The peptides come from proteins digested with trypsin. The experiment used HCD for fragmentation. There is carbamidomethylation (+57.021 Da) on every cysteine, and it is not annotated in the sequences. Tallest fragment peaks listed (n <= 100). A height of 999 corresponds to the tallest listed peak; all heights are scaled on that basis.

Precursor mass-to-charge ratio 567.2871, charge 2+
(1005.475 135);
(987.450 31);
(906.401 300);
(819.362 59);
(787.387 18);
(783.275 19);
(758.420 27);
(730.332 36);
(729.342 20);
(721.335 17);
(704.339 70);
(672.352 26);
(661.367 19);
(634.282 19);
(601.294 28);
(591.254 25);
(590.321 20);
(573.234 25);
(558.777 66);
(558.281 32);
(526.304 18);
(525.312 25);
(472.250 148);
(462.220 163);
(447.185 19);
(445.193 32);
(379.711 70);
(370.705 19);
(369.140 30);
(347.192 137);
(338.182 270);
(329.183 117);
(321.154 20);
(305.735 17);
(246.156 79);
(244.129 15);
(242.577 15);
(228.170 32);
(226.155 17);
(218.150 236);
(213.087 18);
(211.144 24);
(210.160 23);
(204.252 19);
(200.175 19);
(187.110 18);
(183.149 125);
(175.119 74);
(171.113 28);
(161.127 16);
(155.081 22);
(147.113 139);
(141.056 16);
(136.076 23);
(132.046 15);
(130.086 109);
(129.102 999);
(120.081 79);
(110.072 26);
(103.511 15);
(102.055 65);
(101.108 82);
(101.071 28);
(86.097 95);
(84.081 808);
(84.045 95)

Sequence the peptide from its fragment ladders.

Precursor at m/z 567.2871 and 2+, hence neutral mass 1132.560 Da.

y ions: C-terminus first, starting mass water plus a proton (19.018):
y1 147.113: +128.095 = K
y2 218.150: +71.037 = A
y3 347.192: +129.042 = E
y4 462.220: +115.028 = possibly D
y5 591.254: +129.034 = E
y6 704.339: +113.085 = L/I
y7 819.362: +115.023 = D
y8 906.401: +87.039 = S
y9 1005.475: +99.074 = V
Gap from the last y ion to MH+: 128.09 = K

From a start of one proton (1.007), the b ions read from the N-terminal end:
b2 228.170: +227.163 = possibly K + V
b(n) 672.352: +444.182 = a gap that this step does not resolve
b(n) 787.387: +115.035 = possibly D
b(n) 987.450: +200.063 = possibly A + E
From the final b ion to the full peptide (MH+, water subtracted): 128.11 = K

The steps fix KVSDLE(115.035 Da)EAK, where a mass stands for residues that they leave open. Mass does not tell L from I, so L stands for either.

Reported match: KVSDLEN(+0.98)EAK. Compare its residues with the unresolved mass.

- N(+0.98): calculated 115.027, observed 115.035
Its calculated mass is 1132.561 Da, and the precursor gives 1132.560.

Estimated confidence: 99%
Peak assignments:
147.113 → y1
218.150 → y2
347.192 → y3
462.220 → y4
591.254 → y5
704.339 → y6
819.362 → y7
906.401 → y8
1005.475 → y9
228.170 → b2
672.352 → b6
787.387 → b7
987.450 → b9
129.102 → y1-18
130.086 → y1-17
329.183 → y3-18
445.193 → y4-17
210.160 → b2-18
211.144 → b2-17
525.312 → b5-18
101.108 → a1
200.175 → a2
558.281 → precursor-18(2+)
558.777 → precursor-17(2+)
84.045 → imm. E-18
84.081 → imm. K-17
86.097 → imm. L/I
102.055 → imm. E